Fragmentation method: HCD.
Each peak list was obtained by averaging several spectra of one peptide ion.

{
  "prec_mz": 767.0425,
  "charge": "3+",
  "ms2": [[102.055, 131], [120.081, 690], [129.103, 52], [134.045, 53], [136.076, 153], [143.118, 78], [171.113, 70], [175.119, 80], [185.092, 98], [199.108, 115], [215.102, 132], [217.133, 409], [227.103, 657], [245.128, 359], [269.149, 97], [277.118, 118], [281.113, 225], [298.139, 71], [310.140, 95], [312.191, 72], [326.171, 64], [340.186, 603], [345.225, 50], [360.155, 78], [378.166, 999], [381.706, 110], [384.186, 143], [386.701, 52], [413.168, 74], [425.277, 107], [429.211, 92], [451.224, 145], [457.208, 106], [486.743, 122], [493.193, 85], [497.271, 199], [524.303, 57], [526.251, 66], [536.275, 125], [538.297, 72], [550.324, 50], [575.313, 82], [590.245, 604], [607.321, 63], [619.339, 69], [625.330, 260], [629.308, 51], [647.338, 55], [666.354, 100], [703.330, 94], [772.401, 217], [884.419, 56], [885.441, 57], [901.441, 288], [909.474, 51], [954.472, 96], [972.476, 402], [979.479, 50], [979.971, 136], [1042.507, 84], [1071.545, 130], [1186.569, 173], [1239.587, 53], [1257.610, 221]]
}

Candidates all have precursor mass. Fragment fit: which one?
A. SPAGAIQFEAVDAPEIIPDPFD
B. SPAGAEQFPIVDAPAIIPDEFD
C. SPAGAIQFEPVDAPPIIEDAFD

SPAGAIQFEAVDAPEIIPDPFD, candidate A. Totals of matched b and y ions: 17 for A, 5 for B and 8 for C.

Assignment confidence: near certain, 99%
Assignments: 102.055 imm. E | 120.081 imm. F | 134.045 y1 | 143.118 internal AV-CO | 171.113 internal AV | 185.092 b2 | 199.108 internal PE-CO | 215.102 internal VD | 217.133 internal PF-CO | 227.103 internal PE | 245.128 internal PF | 277.118 internal FE | 281.113 y2 | 298.139 internal APE | 310.140 internal PDP | 326.171 internal IPD | 340.186 internal PEI | 360.155 y3-H2O | 378.166 y3 | 384.186 b5 | 413.168 internal DAPE | 457.208 internal PDPF | 493.193 y4 | 497.271 b6 | 538.297 internal PAGAIQ | 550.324 internal PEIIP | 590.245 y5 | 607.321 b7-H2O | 625.330 b7 | 703.330 y6 | 772.401 b8 | 884.419 b9-NH3 | 901.441 b9 | 954.472 b10-H2O | 972.476 b10 | 1042.507 y9 | 1071.545 b11 | 1186.569 b12 | 1257.610 b13